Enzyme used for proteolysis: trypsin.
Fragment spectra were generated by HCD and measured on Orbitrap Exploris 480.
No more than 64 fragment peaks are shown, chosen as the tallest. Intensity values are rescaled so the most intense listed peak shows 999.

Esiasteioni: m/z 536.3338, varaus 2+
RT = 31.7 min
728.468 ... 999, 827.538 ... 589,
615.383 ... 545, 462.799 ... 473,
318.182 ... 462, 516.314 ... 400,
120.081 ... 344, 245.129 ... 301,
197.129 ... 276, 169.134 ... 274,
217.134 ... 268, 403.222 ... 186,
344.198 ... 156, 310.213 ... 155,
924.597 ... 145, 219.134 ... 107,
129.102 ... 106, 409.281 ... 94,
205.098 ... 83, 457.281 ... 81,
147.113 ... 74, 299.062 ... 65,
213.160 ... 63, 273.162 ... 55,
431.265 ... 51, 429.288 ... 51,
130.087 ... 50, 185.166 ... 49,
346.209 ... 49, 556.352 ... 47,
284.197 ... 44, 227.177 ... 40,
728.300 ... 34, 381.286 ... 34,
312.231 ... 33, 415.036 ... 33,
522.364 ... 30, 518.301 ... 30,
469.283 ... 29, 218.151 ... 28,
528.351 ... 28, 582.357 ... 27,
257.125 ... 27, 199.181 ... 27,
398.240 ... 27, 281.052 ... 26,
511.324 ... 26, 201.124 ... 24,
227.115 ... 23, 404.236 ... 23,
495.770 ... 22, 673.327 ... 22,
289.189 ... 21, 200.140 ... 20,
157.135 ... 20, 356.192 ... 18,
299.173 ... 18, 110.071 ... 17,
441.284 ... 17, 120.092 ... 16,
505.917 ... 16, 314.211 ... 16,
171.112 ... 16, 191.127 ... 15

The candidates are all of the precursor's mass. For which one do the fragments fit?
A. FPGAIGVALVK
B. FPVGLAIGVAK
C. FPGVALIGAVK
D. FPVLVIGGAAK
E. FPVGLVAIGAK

Chosen: D (FPVLVIGGAAK).

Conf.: 0.99
Ions assigned: 120.081: immonium F, 129.102: y1-H2O, 130.087: y1-NH3, 147.113: y1, 169.134: PV-CO internal, 171.112: IG internal, 185.166: VL-CO internal, 197.129: PV internal, 200.140: y2-H2O, 201.124: y2-NH3, 213.160: VL internal, 217.134: a2, 218.151: y2, 245.129: b2, 257.125: GGAA internal, 289.189: y3, 299.173: IGGA internal, 310.213: PVL internal, 312.231: VLV internal, 344.198: b3, 346.209: y4, 409.281: PVLV internal, 429.288: a4, 457.281: b4, 462.799: y10^2, 516.314: y6, 522.364: PVLVI internal, 556.352: b5, 615.383: y7, 728.468: y8, 827.538: y9, 924.597: y10